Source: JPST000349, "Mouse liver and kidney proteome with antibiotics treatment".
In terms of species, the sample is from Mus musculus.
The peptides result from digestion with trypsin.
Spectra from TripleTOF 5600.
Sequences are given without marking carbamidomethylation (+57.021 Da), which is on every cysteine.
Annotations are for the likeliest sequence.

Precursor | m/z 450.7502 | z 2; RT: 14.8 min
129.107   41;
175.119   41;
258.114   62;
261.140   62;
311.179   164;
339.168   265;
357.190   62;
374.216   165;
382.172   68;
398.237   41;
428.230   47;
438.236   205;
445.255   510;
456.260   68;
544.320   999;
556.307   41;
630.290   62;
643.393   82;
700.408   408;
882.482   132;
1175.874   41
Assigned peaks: y1 at 175.119, b4-H2O at 339.168, y3-NH3 at 357.190, y3 at 374.216, y4-NH3 at 428.230, b5-H2O at 438.236, y4 at 445.255, y5 at 544.320, y6 at 643.393, y7 at 700.408
Call: EAGVVAQAR (99%)
Mods: none | Monoisotopic mass: 899.4825 Da | Error: +3.7 ppm | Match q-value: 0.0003 | Organism: Mus musculus | Measured neutral mass: 899.486 Da